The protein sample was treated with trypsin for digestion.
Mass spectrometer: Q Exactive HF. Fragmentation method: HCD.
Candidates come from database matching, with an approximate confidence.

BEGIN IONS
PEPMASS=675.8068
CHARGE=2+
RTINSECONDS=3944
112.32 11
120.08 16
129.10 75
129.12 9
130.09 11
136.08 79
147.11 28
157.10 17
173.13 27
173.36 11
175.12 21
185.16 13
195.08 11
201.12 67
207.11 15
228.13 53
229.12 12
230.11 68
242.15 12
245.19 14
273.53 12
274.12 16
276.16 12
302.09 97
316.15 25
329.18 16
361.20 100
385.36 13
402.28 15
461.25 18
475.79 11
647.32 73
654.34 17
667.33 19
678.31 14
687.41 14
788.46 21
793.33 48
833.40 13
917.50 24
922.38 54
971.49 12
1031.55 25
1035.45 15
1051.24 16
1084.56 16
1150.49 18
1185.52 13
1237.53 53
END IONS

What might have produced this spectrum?
1. ISDLEDSWEEK | 0.99

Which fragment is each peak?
[(129.10, "y1-H2O"), (201.12, "b2"), (922.38, "y7"), (1237.53, "y10"), (793.33, "y6"), (147.11, "y1"), (173.13, "a2"), (316.15, "b3"), (1150.49, "y9"), (1035.45, "y8"), (678.31, "y5"), (276.16, "y2"), (130.09, "y1-NH3")]

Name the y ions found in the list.
y1, y2, y5, y6, y7, y8, y9 and y10.

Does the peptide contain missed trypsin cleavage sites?
Missed cleavages: none.

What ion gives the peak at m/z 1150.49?
Assignment for m/z 1150.49: y9, i.e. the last 9 residues (DLEDSWEEK), charge 1+.

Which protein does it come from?
Multidrug ABC transporter ATP-binding protein (BSQ49_02970, A0A3Q8C8W1, Liquorilactobacillus hordei), residues 628 to 638.